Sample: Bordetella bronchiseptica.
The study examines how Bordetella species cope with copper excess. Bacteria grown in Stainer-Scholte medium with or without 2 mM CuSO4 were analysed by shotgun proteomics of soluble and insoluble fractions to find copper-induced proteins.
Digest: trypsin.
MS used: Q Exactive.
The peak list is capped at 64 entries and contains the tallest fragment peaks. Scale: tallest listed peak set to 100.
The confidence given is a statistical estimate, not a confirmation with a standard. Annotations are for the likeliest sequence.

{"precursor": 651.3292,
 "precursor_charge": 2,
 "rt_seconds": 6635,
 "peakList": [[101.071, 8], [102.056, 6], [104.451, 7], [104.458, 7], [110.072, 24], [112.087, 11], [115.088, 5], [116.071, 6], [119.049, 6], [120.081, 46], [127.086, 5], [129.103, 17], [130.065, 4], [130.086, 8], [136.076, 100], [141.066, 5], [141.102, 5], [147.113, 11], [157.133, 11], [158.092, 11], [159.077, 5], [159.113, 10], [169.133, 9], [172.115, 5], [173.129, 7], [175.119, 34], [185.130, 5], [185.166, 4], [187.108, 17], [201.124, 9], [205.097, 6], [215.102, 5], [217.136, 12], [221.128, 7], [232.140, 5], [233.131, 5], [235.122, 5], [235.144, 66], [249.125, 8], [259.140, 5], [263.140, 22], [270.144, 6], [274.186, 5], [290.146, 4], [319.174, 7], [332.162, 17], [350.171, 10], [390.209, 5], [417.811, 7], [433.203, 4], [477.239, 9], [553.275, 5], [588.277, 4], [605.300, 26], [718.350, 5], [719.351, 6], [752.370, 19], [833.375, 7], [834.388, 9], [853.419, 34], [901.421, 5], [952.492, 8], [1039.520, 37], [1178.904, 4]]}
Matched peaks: 112.09 [immonium R-NH3]; 120.08 [immonium F]; 136.08 [immonium Y]; 158.09 [y1-NH3]; 159.11 [internal VS-CO]; 173.13 [internal VT-CO]; 175.12 [y1]; 187.11 [internal VS]; 201.12 [internal VT]; 205.10 [internal FG]; 221.13 [internal TF-CO]; 235.14 [a2]; 249.13 [internal TF]; 259.14 [y2-NH3]; 263.14 [b2]; 332.16 [b3-H2O]; 350.17 [b3]; 477.24 [y5]; 588.28 [y7-NH3]; 605.30 [y7]; 752.37 [y8]; 853.42 [y9]; 952.49 [y10]; 1039.52 [y11]
Possible sequences:
#1 YVSVTFGAGGSTR - near certain
Mods: none
Theoretical neutral mass: 1300.6412 Da
Precursor mass error: +2.1 ppm
Explained intensity: 66%
Bond coverage: 7 of 12
From protein: Methylenetetrahydrofolate reductase (metF, A0ABR4RFQ4)
Protein's organism: Bordetella bronchiseptica
Neutral mass: 1300.644 Da
Order not shown by the fragments: Y1-V2, G7-A8, G9-T12